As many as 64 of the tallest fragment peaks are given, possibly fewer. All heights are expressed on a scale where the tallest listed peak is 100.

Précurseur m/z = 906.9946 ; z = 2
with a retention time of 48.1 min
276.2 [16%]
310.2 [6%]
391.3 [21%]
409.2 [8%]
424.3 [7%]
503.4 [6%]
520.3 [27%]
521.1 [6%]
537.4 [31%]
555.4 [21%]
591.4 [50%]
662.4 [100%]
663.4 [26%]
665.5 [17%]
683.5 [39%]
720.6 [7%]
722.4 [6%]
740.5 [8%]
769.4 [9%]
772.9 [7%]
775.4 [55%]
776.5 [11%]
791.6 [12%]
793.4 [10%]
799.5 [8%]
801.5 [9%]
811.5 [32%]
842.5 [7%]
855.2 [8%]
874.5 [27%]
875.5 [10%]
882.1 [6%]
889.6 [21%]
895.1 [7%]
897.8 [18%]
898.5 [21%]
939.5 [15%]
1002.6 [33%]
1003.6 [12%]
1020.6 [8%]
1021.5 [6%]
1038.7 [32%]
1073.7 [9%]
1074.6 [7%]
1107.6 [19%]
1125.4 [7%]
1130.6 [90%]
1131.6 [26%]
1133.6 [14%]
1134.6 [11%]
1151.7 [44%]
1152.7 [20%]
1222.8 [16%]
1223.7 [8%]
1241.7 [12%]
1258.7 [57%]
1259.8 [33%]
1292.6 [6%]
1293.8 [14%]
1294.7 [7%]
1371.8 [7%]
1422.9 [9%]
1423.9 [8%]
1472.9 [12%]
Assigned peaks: 276.2 -> y2 +TR, 391.3 -> y3 +D, 520.3 -> y4 +E, 591.4 -> y5 +A, 662.4 -> y6 +A, 775.4 -> y7 +I, 874.5 -> y8 +V, 1002.6 -> y9 +Q, 1073.7 -> y10 +A, 1130.6 -> y11 +G, 1258.7 -> y12 +Q, 1371.8 -> y13 +L, 1472.9 -> y14 +T, 555.4 -> b5, 683.5 -> b6 +Q, 740.5 -> b7 +G, 811.5 -> b8 +A, 939.5 -> b9 +Q, 1038.7 -> b10 +V, 1151.7 -> b11 +I, 1222.8 -> b12 +A, 1293.8 -> b13 +A, 1422.9 -> b14 +E, 503.4 -> y4-NH3, 1241.7 -> y12-NH3, 424.3 -> b4-H2O, 665.5 -> b6-H2O, 722.4 -> b7-H2O, 1020.6 -> b10-H2O, 1133.6 -> b11-H2O, 537.4 -> b5-H2O or y10++, 521.1 -> y4 M+1, 663.4 -> y6 M+1, 776.5 -> y7 M+1, 875.5 -> y8 M+1, 1003.6 -> y9 M+1, 1074.6 -> y10 M+1, 1131.6 -> y11 M+1, 1134.6 -> b11-H2O M+1, 1152.7 -> b11 M+1, 1223.7 -> b12 M+1, 1259.8 -> y12 M+1, 1294.7 -> b13 M+1, 1423.9 -> b14 M+1
Match: LVQTLQGAQVIAAEDTR (prob. 99%)
PTMs: none
Theoretical neutral mass: 1811.9741 Da
Error: +0.3 ppm
Matched intensity: 84%
Bond coverage: 13 of 16
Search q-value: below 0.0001
Organism: Cutibacterium granulosum
Precursor neutral mass: 1811.975 Da
Order not shown by the fragments: L1-Q3, T16-R17

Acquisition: Sample: Cutibacterium granulosum DSM 20700. Proteins were proteolysed with trypsin. Acquisition: CID on Orbitrap Fusion Lumos. Low-resolution MS/MS; allow 0.5 m/z on fragment masses.